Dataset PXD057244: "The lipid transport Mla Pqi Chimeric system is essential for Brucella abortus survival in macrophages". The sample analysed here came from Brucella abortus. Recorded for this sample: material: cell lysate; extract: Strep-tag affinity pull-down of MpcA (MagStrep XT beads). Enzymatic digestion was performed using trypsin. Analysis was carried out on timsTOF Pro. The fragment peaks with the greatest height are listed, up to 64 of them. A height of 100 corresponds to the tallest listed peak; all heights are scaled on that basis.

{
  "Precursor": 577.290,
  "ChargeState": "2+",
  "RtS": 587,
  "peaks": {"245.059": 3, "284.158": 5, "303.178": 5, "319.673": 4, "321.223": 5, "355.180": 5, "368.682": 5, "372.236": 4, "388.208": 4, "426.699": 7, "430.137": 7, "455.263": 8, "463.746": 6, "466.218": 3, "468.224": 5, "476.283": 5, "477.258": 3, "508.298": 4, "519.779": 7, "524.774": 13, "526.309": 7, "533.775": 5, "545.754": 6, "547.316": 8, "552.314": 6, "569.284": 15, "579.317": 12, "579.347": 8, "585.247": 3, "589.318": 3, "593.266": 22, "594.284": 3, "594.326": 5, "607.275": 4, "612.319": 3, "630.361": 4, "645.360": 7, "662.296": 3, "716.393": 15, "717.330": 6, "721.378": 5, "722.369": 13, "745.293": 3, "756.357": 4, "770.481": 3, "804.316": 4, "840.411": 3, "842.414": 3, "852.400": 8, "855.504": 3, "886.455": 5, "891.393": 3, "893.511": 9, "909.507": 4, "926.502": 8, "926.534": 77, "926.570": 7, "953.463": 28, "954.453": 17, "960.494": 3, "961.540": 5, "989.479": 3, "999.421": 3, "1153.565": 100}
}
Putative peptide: SLTMKQC[+57.0215]SAK (0.99)
Share of listed intensity explained: 34%
Bonds covered: 5 of 9
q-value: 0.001
Taxon: Brucella abortus
Order not shown by the fragments: Q6-K10
Identified fragments: 1153.565 parent, 953.463 y8, 593.266 y5, 524.774 y9-H2O²⁺, 852.400 y7, 426.699 y7²⁺, 533.775 y9²⁺, 284.158 b3-H2O, 468.224 y8-H2O²⁺, 721.378 y6